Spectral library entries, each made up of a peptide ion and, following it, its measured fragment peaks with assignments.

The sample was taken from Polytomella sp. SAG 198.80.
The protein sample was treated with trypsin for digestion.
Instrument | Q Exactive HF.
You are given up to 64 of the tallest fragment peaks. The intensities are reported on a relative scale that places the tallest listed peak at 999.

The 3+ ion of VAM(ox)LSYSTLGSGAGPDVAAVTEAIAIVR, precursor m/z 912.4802
159.091 23
175.119 22 y1
213.086 24 internal PD
246.155 23
270.108 40 internal GPD
318.147 43 b3
332.160 42 internal AM(ox)L
341.174 38
375.199 71
379.161 22
387.270 28 y3
403.194 30
416.683 57
447.184 123
458.308 78 y4
464.250 21
490.219 38
492.244 28
500.251 23 b5-H2O
514.266 21
518.258 29 b5
532.278 60
550.232 58
560.271 98
565.249 21
571.389 77 y5
613.293 36
621.268 70
631.336 49
642.427 187 y6
659.339 94
663.312 57 b6-H2O
681.319 56 b6
718.294 31
730.363 46
735.305 83
771.471 244 y7
794.377 36
801.410 28
815.335 49
832.359 982
845.407 59
851.400 43 b8-H2O
863.385 54
865.418 34
872.518 840 y8
943.399 22
946.469 30
961.397 90
964.475 79 b9-H2O
971.586 633 y9
982.486 50 b9
1018.422 490
1042.623 844 y10
1113.661 999 y11
1119.469 513
1212.723 125 y12
1230.496 136
1248.511 379
1395.587 358
1424.803 284 y14
1481.818 238 y15
1564.645 122
1581.665 485
P(correct): 0.99

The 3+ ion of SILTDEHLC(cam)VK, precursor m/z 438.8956
110.072 28 Imm-H
120.081 95
128.107 19
129.102 79 y1-H2O
130.087 32 y1-NH3
136.076 48
147.113 49 y1
158.092 15
173.129 414 a2
175.119 75
201.124 72 b2
215.139 25 internal LT
217.082 15 internal TD
219.149 34
246.181 18 y2
267.107 22 internal EH
274.122 14 internal LC(cam)
286.140 16
288.202 38
291.167 17
312.178 22
328.682 46 y5²⁺
333.178 19
345.223 18
380.192 15 internal EHL
382.135 40 internal DEH
384.198 38 y6-H2O²⁺
393.205 20 y6²⁺
397.748 70
401.287 52
403.250 42
406.212 120 y3
412.293 15
420.211 24
429.748 55
433.205 24
450.716 79 y7²⁺
454.273 39
455.191 20
475.267 26
478.267 56
483.184 36 internal TDEH
492.294 130
495.222 31 internal DEHL
501.239 168 y8²⁺
506.238 48
514.282 70
519.294 226 y4
524.266 25
527.357 31
557.781 25 y9²⁺
568.277 28
591.351 64
596.270 65
601.405 146
630.360 43
632.357 88
656.353 204 y5
660.352 84
678.357 999
756.296 106
785.392 185 y6
900.423 336 y7
1001.475 249 y8
P(correct): 0.99

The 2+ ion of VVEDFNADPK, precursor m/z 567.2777
110.072 37
120.081 101 Imm-F
129.102 81 y1-H2O
130.087 28 y1-NH3
136.076 30
143.118 36
147.113 64 y1
158.093 15 internal NA-CO
159.076 11
171.114 40
171.149 369 a2
175.119 48
185.166 15
186.087 152 internal NA
199.072 10
199.144 130 b2
199.181 24
201.124 38 internal VE-CO
202.082 12
210.719 29
212.104 23
226.120 15
226.155 72 y2-H2O
229.120 24 internal VE
240.135 14
244.166 623 y2
245.077 27 internal ED
248.071 13
251.150 23
254.151 13
258.147 15
262.119 38 internal FN
271.179 17
299.171 74
301.115 28 internal NAD
344.145 24 internal VED
359.192 79 y3
361.245 49
377.144 28 internal DFN
380.195 27
392.141 42
412.216 27 y4-H2O
430.231 43 y4
431.159 30
443.154 26
448.182 133 internal DFNA
544.272 132 y5
559.213 148
577.216 50
602.386 97
603.263 55
675.226 93
692.246 240
714.322 61
719.375 501
762.420 157
806.368 445 y7
831.447 188
935.408 999 y8
963.490 367
1034.496 465
P(correct): 0.99